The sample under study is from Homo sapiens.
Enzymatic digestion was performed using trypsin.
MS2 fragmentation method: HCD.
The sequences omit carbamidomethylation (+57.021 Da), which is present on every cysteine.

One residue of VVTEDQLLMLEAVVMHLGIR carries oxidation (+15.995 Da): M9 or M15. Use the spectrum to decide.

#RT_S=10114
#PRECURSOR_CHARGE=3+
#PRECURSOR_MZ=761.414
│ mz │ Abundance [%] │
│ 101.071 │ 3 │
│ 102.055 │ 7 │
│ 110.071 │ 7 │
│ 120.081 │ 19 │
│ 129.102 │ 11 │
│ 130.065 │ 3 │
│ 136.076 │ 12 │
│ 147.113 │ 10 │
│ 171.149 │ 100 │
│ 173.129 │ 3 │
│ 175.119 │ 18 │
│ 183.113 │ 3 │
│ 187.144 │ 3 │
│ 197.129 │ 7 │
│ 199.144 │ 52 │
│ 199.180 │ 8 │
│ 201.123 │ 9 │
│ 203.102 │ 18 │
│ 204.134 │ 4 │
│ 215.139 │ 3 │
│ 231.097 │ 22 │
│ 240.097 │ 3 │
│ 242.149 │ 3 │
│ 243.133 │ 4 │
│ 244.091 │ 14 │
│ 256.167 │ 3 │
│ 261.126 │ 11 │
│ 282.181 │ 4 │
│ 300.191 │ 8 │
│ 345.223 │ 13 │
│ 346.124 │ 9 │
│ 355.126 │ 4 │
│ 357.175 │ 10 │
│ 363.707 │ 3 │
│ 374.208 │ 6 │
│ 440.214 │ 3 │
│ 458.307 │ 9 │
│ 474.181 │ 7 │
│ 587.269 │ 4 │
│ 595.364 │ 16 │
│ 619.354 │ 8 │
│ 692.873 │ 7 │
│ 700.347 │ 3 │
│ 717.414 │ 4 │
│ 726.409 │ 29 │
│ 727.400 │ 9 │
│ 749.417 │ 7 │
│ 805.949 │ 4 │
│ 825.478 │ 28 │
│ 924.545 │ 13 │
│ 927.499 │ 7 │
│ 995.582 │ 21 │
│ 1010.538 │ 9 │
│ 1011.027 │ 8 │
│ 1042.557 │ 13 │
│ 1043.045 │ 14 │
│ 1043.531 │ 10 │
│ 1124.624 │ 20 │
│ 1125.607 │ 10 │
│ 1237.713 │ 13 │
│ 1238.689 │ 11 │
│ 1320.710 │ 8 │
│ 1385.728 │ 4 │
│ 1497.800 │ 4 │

Supporting ion data: y6+ at 726.409, y7+ at 825.478 and y9+ at 995.582. Fit: M9, not M15. The site is M9, and the peptide is written VVTEDQLLM[+15.9949]LEAVVMHLGIR.

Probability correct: 99%
Peak identities:
m/z 101.071: Q immonium
m/z 102.055: E immonium
m/z 110.071: H immonium
m/z 171.149: a2+
m/z 173.129: internal VT-CO
m/z 175.119: y1+
m/z 183.113: internal VT-H2O
m/z 199.144: b2+
m/z 201.123: internal VT
m/z 203.102: internal TE-CO
m/z 215.139: internal LE-CO
m/z 231.097: internal TE
m/z 242.149: internal QL
m/z 243.133: internal LE
m/z 244.091: internal DQ
m/z 261.126: internal LM[+15.9949]
m/z 282.181: b3-H2O+
m/z 300.191: b3+
m/z 345.223: y3+
m/z 346.124: internal TED
m/z 357.175: internal DQL
m/z 363.707: y6++
m/z 374.208: internal LLM[+15.9949]
m/z 458.307: y4+
m/z 474.181: internal TEDQ
m/z 595.364: y5+
m/z 619.354: y11++
m/z 692.873: y12++
m/z 717.414: y13-CH4SO++
m/z 726.409: y6+
m/z 749.417: y13++
m/z 805.949: y14++
m/z 825.478: y7+
m/z 924.545: y8+
m/z 927.499: y16++
m/z 995.582: y9+
m/z 1042.557: y18++
m/z 1124.624: y10+
m/z 1237.713: y11+